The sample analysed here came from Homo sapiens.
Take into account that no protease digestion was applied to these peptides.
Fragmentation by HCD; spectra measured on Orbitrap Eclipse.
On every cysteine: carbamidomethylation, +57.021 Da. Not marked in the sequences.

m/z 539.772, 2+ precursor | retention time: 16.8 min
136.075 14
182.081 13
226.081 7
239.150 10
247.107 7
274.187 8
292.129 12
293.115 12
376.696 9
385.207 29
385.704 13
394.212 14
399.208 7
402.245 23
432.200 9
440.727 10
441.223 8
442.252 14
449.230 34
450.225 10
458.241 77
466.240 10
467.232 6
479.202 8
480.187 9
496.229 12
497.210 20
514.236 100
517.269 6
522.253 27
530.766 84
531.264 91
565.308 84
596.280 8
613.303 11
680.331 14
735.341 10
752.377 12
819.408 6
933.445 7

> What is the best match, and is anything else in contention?
  QNRDVRQY - 99%

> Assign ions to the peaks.
514.236: b4
531.264: precursor-NH3++
530.766: precursor-H2O++
565.308: y4
449.230: b7++
385.207: b6++
497.210: b4-NH3
136.075: imm(Y)
680.331: y5
182.081: y1
292.129: y2-H2O
752.377: b6-NH3
496.229: b4-H2O
293.115: y2-NH3
613.303: b5
466.240: y3
376.696: b6-NH3++
596.280: b5-NH3
226.081: b2-NH3
933.445: y7-NH3
399.208: b3
467.232: y7-NH3++
819.408: y6-NH3

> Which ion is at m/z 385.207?
At m/z 385.207: b6++, corresponding to the first 6 residues (QNRDVR), charge 2+.

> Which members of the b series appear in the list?
b3, b4, b5, b6 and b7.